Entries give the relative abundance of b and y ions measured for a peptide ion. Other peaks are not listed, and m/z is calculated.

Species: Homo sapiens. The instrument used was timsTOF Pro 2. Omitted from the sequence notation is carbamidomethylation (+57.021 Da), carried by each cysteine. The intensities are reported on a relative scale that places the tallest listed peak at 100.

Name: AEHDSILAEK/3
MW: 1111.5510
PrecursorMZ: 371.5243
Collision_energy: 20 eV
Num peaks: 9
276.155 90 y2
347.193 58 y3
453.173 22 b4
460.277 81 y4
540.205 100 b5
653.289 47 b6
660.393 43 y6
766.373 43 b7
775.420 44 y7

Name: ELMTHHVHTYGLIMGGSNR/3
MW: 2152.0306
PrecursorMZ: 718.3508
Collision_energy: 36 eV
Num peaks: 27
367.684 26 y7 2+
374.174 34 b3
433.215 24 y4
475.222 35 b4
490.237 55 y5
493.237 11 b8 2+
543.761 33 b9 2+
612.281 28 b5
621.277 30 y6
653.322 46 y12 2+
653.804 47 b11 2+
702.856 19 y13 2+
710.346 100 b12 2+
734.361 39 y7
749.340 23 b6
771.386 34 y14 2+
832.408 25 b14 2+
839.915 31 y15 2+
847.445 6 y8
848.408 28 b7
904.467 26 y9
955.959 48 y17 2+
985.467 26 b8
1067.530 20 y10
1168.578 7 y11
1305.637 19 y12
1306.600 20 b11

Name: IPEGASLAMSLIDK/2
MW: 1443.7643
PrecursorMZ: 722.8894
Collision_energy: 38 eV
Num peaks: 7
468.245 96 b5
575.340 82 y5
739.398 77 b8
777.417 100 y7
957.471 78 b10
977.534 71 y9
1234.635 88 y12

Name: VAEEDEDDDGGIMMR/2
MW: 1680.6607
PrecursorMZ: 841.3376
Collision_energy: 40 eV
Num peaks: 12
429.198 39 b4
437.200 54 y3
550.284 54 y4
607.305 43 y5
664.327 100 y6
673.268 37 b6
779.354 33 y7
894.381 16 y8
1009.408 39 y9
1138.450 55 y10
1253.477 45 y11
1382.520 13 y12

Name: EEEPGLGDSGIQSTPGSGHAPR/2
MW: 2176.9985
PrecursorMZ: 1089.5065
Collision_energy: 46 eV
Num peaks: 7
778.395 62 y8
879.443 82 y9
1084.479 95 b11
1094.534 83 y11
1351.671 100 y14
1400.618 57 b14
1466.698 20 y15

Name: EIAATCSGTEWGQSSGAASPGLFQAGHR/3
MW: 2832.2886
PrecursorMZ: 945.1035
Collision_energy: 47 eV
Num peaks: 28
243.134 47 b2
312.178 68 y2
314.171 34 b3
440.236 62 y4
486.256 42 b5
491.764 83 y9 2+
535.281 57 y10 2+
568.295 11 y5
646.286 75 b6
715.363 53 y6
721.860 54 y15 2+
885.469 29 y8
891.388 17 b9
971.961 39 y19 2+
982.522 100 y9
1020.430 55 b10
1022.485 44 y20 2+
1069.554 59 y10
1094.512 75 y22 2+
1174.527 32 y23 2+
1206.510 42 b11
1211.628 59 y12
1225.051 41 y24 2+
1260.570 35 y25 2+
1268.649 27 y13
1296.088 58 y26 2+
1442.714 37 y15
1627.794 51 y17

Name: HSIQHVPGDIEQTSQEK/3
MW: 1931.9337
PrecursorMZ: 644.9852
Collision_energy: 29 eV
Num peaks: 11
302.154 46 b5 2+
466.241 100 b4
592.294 38 y5
603.300 42 b5
616.294 44 y11 2+
665.828 46 y12 2+
702.368 60 b6
720.352 58 y6
854.929 50 y15 2+
962.479 25 y8
1231.580 55 y11

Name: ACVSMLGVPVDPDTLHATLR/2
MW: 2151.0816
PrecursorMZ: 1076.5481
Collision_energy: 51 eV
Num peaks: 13
331.143 100 b3
460.288 67 y4
549.216 77 b5
597.347 60 y5
662.300 80 b6
719.321 52 b7
818.390 40 b8
926.505 84 y8
1023.558 34 y9
1138.585 32 y10
1334.706 40 y12
1433.775 24 y13
1490.796 40 y14

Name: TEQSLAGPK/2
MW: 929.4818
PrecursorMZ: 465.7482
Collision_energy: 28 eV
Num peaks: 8
301.187 62 y3
372.224 89 y4
485.308 71 y5
559.272 63 b5
572.340 71 y6
630.309 57 b6
687.331 74 b7
700.399 100 y7

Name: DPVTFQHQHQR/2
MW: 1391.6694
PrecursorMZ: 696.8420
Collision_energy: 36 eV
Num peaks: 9
312.155 66 b3
440.236 100 y3
560.271 46 b5
568.295 27 y4
688.330 79 b6
705.354 37 y5
833.413 52 y6
980.481 45 y7
1081.529 41 y8

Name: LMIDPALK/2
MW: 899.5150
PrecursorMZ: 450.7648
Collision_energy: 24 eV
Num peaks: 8
245.132 5 b2
331.234 4 y3
543.314 5 y5
570.296 6 b5
641.333 14 b6
656.398 68 y6
754.417 6 b7
787.438 100 y7

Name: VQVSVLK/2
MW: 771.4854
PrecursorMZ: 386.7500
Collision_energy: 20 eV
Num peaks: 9
228.134 34 b2
260.197 26 y2
327.203 24 b3
359.265 52 y3
414.235 10 b4
446.297 24 y4
545.366 96 y5
626.387 16 b6
673.424 100 y6

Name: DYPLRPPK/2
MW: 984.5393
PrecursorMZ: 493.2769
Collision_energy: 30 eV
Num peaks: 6
244.166 47 y2
341.218 69 y3
497.319 23 y4
610.404 100 y5
645.336 27 b5
707.456 92 y6